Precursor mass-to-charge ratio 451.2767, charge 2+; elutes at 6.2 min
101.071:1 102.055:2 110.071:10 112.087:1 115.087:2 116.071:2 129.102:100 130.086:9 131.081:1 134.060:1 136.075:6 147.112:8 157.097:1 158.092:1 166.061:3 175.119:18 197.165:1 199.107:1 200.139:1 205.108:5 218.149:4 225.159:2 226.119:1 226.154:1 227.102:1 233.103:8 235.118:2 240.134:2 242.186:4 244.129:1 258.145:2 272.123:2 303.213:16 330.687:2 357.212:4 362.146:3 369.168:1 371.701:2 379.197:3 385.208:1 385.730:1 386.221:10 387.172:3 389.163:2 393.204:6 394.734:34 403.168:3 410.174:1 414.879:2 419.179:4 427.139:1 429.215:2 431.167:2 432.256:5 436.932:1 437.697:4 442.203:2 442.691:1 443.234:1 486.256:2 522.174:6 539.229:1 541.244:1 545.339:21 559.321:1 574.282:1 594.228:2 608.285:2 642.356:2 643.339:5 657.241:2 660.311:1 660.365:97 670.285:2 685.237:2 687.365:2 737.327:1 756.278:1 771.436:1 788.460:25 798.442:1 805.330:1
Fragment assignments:
102.055 → immonium E
112.087 → immonium R-NH3
158.092 → y1-NH3
175.119 → y1
225.159 → b2-NH3
240.134 → internal EK-H2O
242.186 → b2
244.129 → internal KD
258.145 → internal EK
303.213 → y2
330.687 → y5^2
357.212 → b3
385.730 → y6-H2O^2
386.221 → y6-NH3^2
394.734 → y6^2
432.256 → y3
486.256 → internal KDLE
545.339 → y4
642.356 → y5-H2O
643.339 → y5-NH3
660.365 → y5
771.436 → y6-NH3
788.460 → y6
ID: IKDLEKR
How sure: tentative, 50%
Next best: LKDLEKR, tentative, 50%

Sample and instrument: Organism(s): Homo sapiens. The sample: material: right atrium biopsy; clinical group: mitral valve regurgitation; fraction: 3. The proteins had been digested by trypsin. The spectra come from Q Exactive, and fragmentation was by HCD.